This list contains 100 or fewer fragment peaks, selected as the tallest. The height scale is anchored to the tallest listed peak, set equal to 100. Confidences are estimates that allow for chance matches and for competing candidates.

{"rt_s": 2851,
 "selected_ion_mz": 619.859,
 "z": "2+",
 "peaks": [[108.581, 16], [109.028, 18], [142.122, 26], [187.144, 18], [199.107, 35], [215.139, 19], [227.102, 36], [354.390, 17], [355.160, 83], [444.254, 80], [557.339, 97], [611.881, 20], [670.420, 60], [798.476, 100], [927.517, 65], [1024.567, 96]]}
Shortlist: {"LTPEQLITAPR": 0.99}
Chemical formula: C55H95N15O17 | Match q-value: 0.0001 | Residues the ladder does not order: L1-T2, T8-R11
Explained peaks:
| m/z | ion |
|---|---|
| 187.14 | a2 |
| 199.11 | int TP |
| 215.14 | b2 |
| 227.10 | int PE |
| 355.16 | int PEQ |
| 444.25 | y4 |
| 557.34 | y5 |
| 670.42 | y6 |
| 798.48 | y7 |
| 927.52 | y8 |
| 1024.57 | y9 |

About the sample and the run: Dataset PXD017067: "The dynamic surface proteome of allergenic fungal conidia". Proteolytic enzyme: trypsin. The experiment used Q Exactive as its mass spectrometer.